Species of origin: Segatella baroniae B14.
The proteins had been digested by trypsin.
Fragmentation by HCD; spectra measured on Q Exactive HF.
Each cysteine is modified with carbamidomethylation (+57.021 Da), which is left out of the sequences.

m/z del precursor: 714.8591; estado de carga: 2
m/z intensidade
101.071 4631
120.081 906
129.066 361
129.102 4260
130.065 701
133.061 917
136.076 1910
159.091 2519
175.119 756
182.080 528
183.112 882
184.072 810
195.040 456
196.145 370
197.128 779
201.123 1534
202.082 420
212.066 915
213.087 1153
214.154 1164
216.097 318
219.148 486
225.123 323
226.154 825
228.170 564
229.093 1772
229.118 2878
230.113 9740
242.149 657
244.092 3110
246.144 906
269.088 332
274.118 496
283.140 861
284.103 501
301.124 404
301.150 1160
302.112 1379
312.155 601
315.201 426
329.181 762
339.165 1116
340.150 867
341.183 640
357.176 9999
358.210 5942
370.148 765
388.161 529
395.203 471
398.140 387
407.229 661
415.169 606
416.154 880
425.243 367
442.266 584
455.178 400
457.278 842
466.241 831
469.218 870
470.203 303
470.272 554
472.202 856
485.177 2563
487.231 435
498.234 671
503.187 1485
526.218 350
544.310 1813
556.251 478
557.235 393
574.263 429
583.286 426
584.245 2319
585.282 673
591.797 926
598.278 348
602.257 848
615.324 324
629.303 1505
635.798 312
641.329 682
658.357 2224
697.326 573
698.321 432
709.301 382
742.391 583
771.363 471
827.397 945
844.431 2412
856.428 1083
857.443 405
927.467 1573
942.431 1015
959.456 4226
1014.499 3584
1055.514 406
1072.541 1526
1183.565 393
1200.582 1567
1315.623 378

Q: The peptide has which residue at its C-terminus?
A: The residue is asparagine (N).

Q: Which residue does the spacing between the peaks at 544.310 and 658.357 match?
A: Here the gap is 114.047, a match for asparagine (N) with its residue mass of 114.043.

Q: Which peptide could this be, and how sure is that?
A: LDQIDWNSVKPN
Match confidence: secure, 99%
Alternatives: none

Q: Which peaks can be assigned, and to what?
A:
357.176 b3
230.113 y2
358.210 y3
101.071 Q immonium
959.456 y8
244.092 internal DQ
229.118 b2
159.091 W immonium
844.431 y7
658.357 y6
544.310 y5
201.123 a2
1072.541 y9
503.187 internal DWNS
302.112 internal DW
214.154 internal QI-28
301.150 internal NSV
213.087 y2-17
339.165 b3-18
942.431 y8-17
827.397 y7-17
591.797 b10-17^2
133.061 y1
416.154 internal DWN
340.150 b3-17
283.140 internal NSV-18
472.202 internal DQID
457.278 y4
226.154 internal KP
184.072 internal NS-18
370.148 internal WNS-18
329.181 a3
641.329 y6-17
585.282 b5
242.149 internal QI
341.183 y3-17
228.170 internal VK
388.161 internal WNS
274.118 internal DW-28
771.363 b6
487.231 internal WNSV
315.201 internal SVK
202.082 internal NS
1055.514 y9-17
1183.565 y10-17
1315.623 y11
216.097 internal DQ-28

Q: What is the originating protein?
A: Alpha-glucosidase (susB, D8DXY7), residues 337 to 348.

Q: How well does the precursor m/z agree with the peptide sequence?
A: The mass error is -0.6 ppm, as the calculated m/z is 714.8595.